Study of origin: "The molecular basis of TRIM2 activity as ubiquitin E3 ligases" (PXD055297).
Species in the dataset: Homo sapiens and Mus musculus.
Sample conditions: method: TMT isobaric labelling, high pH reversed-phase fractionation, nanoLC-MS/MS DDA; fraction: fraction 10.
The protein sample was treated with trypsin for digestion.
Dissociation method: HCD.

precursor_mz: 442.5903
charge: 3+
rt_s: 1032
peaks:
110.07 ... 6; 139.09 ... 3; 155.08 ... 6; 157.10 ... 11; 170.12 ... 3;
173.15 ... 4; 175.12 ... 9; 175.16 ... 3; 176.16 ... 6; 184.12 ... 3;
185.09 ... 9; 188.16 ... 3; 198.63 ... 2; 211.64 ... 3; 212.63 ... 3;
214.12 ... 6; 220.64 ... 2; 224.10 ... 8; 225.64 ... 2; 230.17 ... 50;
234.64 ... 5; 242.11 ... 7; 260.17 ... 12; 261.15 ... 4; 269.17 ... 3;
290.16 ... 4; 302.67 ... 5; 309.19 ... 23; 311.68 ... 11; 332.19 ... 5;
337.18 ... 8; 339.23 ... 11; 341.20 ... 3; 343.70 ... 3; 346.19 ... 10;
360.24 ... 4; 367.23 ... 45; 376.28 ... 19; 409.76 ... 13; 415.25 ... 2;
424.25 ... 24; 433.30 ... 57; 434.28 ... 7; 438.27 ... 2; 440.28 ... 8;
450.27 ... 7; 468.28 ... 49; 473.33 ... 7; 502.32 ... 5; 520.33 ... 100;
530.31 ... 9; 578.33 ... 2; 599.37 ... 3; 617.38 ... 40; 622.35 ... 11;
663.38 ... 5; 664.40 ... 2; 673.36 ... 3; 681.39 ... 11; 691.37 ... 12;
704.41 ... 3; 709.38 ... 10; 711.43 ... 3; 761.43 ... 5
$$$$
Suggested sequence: [TMT6plex]-HTPGSPSGK[TMT6plex]
Reliability: 99%
Other contenders: none
Monoisotopic mass: 1324.7505 Da
Precursor error: -1.1 ppm
Backbone bonds with an ion: 8 of 8
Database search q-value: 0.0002
From protein: Ankyrin-2 (Ank2, Q8C8R3)
Protein's organism: Mus musculus
Identified fragments: 376.28: y(1)+ | 433.30: y(2)+ | 520.33: y(3)+ | 617.38: y(4)+ | 309.19: y(4)++ | 704.41: y(5)+ | 761.43: y(6)+ | 367.23: b(1)+ | 184.12: b(1)++ | 468.28: b(2)+ | 234.64: b(2)++ | 622.35: b(4)+ | 311.68: b(4)++ | 709.38: b(5)+ | 502.32: y(3)-H2O+ | 599.37: y(4)-H2O+ | 343.70: y(5)-H2O++ | 450.27: b(2)-H2O+ | 225.64: b(2)-H2O++ | 302.67: b(4)-H2O++ | 691.37: b(5)-H2O+ | 346.19: b(5)-H2O++ | 339.23: a(1)+ | 440.28: a(2)+ | 681.39: a(5)+ | 663.38: p++ | 155.08: int PG | 157.10: int SP-CO | 185.09: int SP | 224.10: int PGS-H2O | 242.11: int PGS | 110.07: imm(H) | 230.17: tag ion